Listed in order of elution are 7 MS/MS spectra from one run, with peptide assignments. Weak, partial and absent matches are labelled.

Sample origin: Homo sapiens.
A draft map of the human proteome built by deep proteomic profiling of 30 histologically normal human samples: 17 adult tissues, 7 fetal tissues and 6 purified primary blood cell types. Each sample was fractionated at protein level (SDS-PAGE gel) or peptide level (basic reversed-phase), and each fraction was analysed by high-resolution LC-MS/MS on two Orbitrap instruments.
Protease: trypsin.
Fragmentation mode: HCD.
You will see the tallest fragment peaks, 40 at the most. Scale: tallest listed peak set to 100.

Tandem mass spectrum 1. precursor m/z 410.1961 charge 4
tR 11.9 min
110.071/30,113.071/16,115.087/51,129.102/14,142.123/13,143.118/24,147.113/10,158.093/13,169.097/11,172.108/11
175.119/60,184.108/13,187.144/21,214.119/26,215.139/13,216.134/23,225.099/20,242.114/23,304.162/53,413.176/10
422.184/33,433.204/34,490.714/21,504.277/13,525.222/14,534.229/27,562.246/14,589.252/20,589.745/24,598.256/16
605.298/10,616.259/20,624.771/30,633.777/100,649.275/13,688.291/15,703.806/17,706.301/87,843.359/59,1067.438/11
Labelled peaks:
mz,ion
175.12,y1 +R
304.16,y2 +E
433.20,y3 +E
562.25,y4 +E
649.28,y5 +S
706.30,y6 +G
843.36,y7 +H
422.18,y7 2+
490.71,y8 2+ +H
534.23,y9 2+ +S
598.26,y10 2+ +Q
633.78,y11 2+ +A
215.14,b2 +LT
158.09,y1-NH3
688.29,y6-H2O
413.18,y7-H2O 2+
525.22,y9-H2O 2+
589.25,y10-H2O 2+
589.75,y10-NH3 2+
624.77,y11-H2O 2+
703.81,y12-NH3 2+
187.14,a2
225.10,internal-SH
110.07,imm H
Candidate sequences:
#1 LTR[Deamidated]AQSHHGSEEER - possible
#2 LTRAQ[Deamidated]SHHGSEEER - unlikely
#3 LTRAQSHHGSEEER via the M+1 peak - unlikely
From protein: PX domain-containing protein kinase-like protein (PXK, Q7Z7A4)
Residues: 443-456

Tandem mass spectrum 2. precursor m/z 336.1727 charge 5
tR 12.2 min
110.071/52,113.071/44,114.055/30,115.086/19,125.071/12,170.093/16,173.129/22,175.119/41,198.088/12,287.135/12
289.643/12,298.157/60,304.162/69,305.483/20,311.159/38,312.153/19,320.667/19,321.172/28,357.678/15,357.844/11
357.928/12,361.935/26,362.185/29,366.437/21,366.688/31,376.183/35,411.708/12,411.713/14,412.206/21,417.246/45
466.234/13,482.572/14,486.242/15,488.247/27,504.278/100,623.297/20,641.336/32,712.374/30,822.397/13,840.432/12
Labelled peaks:
mz,ion
175.12,y1 +R
304.16,y2 +E
417.25,y3 +L
504.28,y4 +S
641.34,y5 +H
321.17,y5 2+
712.37,y6 +A
840.43,y7 +Q
287.14,y2-NH3
411.71,y7-H2O 2+
412.21,y7-NH3 2+
110.07,imm H
Candidate sequences:
#1 GRGSRGQ[Deamidated]HQAHSLER - likely
#2 GRGSRGQHQ[Deamidated]AHSLER - unlikely
Localization is not certain.
From protein: Myelin proteolipid protein (PLP1, P60201)
Residues: 123-137

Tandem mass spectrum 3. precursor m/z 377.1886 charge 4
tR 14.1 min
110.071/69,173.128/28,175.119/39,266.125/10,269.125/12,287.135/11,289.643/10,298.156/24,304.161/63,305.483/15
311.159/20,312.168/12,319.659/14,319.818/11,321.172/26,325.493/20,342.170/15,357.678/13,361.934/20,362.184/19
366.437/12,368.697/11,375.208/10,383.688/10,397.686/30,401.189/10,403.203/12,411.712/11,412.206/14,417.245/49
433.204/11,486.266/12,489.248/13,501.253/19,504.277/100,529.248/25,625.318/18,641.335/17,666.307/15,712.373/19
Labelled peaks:
mz,ion
175.12,y1 +R
304.16,y2 +E
417.25,y3 +L
504.28,y4 +S
641.34,y5 +H
321.17,y5 2+
712.37,y6 +A
489.25,y8 2+ +HQ
401.19,b4
529.25,b5 +Q
666.31,b6 +H
397.69,b7 2+ +Q
433.20,b8 2+ +A
287.14,y2-NH3
486.27,y4-H2O
312.17,y5-H2O 2+
411.71,y7-H2O 2+
412.21,y7-NH3 2+
501.25,a5
266.13,internal-QH
110.07,imm H
Candidate sequences:
#1 [Carbamyl]-GSRGQHQAHSLER - confident
Modified residues: carbamylation on the N-terminus
Theoretical neutral mass: 1504.7243 Da
Precursor mass error: +0.6 ppm
Intensity explained: 66%
From protein: Myelin proteolipid protein (PLP1, P60201)
Residues: 125-137

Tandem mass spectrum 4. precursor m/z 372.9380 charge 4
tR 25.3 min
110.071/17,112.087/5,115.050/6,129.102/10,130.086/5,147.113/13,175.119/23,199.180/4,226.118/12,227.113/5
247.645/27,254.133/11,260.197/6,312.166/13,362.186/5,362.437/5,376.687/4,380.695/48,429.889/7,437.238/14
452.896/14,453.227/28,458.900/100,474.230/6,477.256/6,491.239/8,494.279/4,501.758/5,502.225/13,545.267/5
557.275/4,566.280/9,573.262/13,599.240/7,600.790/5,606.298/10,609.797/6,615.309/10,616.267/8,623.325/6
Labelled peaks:
mz,ion
175.12,y1 +R
494.28,y3 +YR
247.65,y3 2+
623.33,y4 +E
312.17,y4 2+
380.70,y5 2+ +H
254.13,y5 3+
437.24,y6 2+ +I
501.76,y7 2+ +E
566.28,y8 2+ +E
429.89,y9 3+ +R
458.90,y10 3+ +S
115.05,b1 +[Carbamyl]-A
616.27,b5
477.26,y3-NH3
606.30,y4-NH3
557.28,y8-H2O 2+
599.24,b5-NH3
502.23,internal-SREE
110.07,imm H
112.09,imm R-NH3
Candidate sequences:
#1 [Carbamyl]-ASREEIHEYRR - confident
Modified residues: carbamylation on the N-terminus
Theoretical neutral mass: 1487.7229 Da
Precursor mass error: -0.0 ppm
Intensity explained: 68%
From protein: Alpha-internexin (INA, Q16352)
Residues: 307-317

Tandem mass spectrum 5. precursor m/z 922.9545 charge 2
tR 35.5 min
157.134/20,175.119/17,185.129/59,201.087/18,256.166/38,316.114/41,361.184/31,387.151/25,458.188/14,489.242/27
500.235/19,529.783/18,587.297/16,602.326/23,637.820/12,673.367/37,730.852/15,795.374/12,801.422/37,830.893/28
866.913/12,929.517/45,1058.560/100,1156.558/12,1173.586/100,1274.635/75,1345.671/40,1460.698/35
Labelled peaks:
mz,ion
175.12,y1 +R
361.18,y3 +GE
489.24,y4 +Q
602.33,y5 +L
673.37,y6 +A
801.42,y7 +Q
929.52,y8 +K
1058.56,y9 +E
529.78,y9 2+
1173.59,y10 +N[Deamidated]
587.30,y10 2+
1274.64,y11 +T
637.82,y11 2+
1345.67,y12 +A
1460.70,y13 +D
730.85,y13 2+
795.37,y14 2+ +E
830.89,y15 2+ +A
185.13,b2 +LA
256.17,b3 +A
500.24,b5 +ED
1156.56,y10-NH3
157.13,a2
201.09,internal-AE
316.11,internal-AED
387.15,internal-AAED
Candidate sequences:
#1 LAAEDATN[Deamidated]EKQALQGER - confident
Modified residues: deamidation on N8
Theoretical neutral mass: 1843.8912 Da
Precursor mass error: +1.8 ppm
Intensity explained: 97%
From protein: Neurofilament light polypeptide (NEFL, P07196)
Residues: 148-164

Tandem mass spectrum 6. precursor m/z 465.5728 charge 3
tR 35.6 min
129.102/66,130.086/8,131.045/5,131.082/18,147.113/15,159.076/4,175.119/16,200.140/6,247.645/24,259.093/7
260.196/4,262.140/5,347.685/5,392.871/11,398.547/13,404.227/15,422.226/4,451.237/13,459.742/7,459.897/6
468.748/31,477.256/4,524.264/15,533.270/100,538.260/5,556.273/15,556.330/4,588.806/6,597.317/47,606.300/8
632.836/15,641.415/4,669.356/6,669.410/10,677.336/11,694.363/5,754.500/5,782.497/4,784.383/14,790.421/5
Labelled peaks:
mz,ion
175.12,y1 +R
247.65,y3 2+ +YR
694.36,y5 +AE
347.69,y5 2+
404.23,y6 2+ +I
468.75,y7 2+ +E
533.27,y8 2+ +E
597.32,y9 2+ +K
398.55,y9 3+
632.84,y10 2+ +A
422.23,y10 3+
131.05,b1 +[Carbamyl]-S
477.26,y3-NH3
606.30,y4-NH3
677.34,y5-NH3
790.42,y6-NH3
459.74,y7-H2O 2+
524.26,y8-H2O 2+
588.81,y9-NH3 2+
459.90,precursor-NH3 3+
200.14,internal-AK
259.09,internal-EE
Candidate sequences:
#1 [Carbamyl]-SAKEEIAEYRR - confident
Modified residues: carbamylation on the N-terminus
Theoretical neutral mass: 1393.6950 Da
Precursor mass error: +1.1 ppm
Intensity explained: 63%
From protein: Neurofilament medium polypeptide (NEFM, P07197)
Residues: 312-322

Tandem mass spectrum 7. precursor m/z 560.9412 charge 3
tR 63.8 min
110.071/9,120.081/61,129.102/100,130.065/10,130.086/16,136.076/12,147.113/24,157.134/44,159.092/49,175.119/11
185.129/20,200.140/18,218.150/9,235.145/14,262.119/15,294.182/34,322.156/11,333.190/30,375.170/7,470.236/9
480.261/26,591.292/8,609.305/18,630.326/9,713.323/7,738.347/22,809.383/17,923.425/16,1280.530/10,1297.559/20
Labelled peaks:
mz,ion
147.11,y1 +K
294.18,y2 +F
480.26,y3 +W
609.31,y4 +E
738.35,y5 +E
809.38,y6 +A
923.43,y7 +N
1297.56,y10 +N[Deamidated]MQ
713.32,y11 2+ +K
185.13,b2 +LA
630.33,b6
129.10,y1-H2O
130.09,y1-NH3
591.29,y4-H2O
1280.53,y10-NH3
157.13,a2
200.14,internal-AK
375.17,internal-KN[Deamidated]M
120.08,imm F
159.09,imm W
Candidate sequences:
#1 LAAKN[Deamidated]MQNAEEWFK - probable
#2 LAAKNMQ[Deamidated]NAEEWFK - unlikely
Localization is not certain.
Modified residues: deamidation on N5
Theoretical neutral mass: 1679.7977 Da
Precursor mass error: +2.4 ppm
Intensity explained: 80%
From protein: Neurofilament light polypeptide (NEFL, P07196)
Residues: 268-281